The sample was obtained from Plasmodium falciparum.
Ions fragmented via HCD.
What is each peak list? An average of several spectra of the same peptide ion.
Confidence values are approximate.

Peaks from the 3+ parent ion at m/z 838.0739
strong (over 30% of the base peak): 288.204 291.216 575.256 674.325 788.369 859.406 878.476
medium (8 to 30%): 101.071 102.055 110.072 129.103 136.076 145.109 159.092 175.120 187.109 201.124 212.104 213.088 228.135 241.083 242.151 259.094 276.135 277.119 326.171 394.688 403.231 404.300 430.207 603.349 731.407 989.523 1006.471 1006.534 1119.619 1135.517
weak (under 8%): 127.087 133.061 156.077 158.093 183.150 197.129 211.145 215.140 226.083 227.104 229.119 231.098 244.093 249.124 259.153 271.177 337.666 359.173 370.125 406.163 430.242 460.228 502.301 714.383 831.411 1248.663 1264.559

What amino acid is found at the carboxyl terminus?
R = arginine.

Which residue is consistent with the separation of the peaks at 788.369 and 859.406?
The residue matching the gap of 71.037 is alanine (A), residue mass 71.037.

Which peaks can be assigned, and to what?
101.07 -> imm Q, 102.06 -> imm E, 145.11 -> tag ion, 158.09 -> y1-NH3, 175.12 -> y1, 201.12 -> int TV, 229.12 -> int DL, 231.10 -> int EE-CO, 241.08 -> int EE-H2O, 242.15 -> int LQ, 249.12 -> int FE-CO, 259.09 -> int EE, 259.15 -> b1, 271.18 -> y2-NH3, 276.14 -> int QF, 277.12 -> int FE, 288.20 -> y2, 403.23 -> y3, 406.16 -> int FEE, 460.23 -> b3, 502.30 -> y4, 575.26 -> b4, 603.35 -> y5, 674.33 -> b5, 714.38 -> y6-NH3, 731.41 -> y6, 788.37 -> b6, 831.41 -> a7, 859.41 -> b7, 878.48 -> y7, 1006.47 -> b8, 1006.53 -> y8, 1119.62 -> y9, 1135.52 -> b9, 1248.66 -> y10, 1264.56 -> b10

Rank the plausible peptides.
1) [iTRAQ4plex]-NSNDVNAFEEELQFQTVDLR: almost certain, 99%

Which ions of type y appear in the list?
y1, y2, y3, y4, y5, y6, y7, y8, y9 and y10.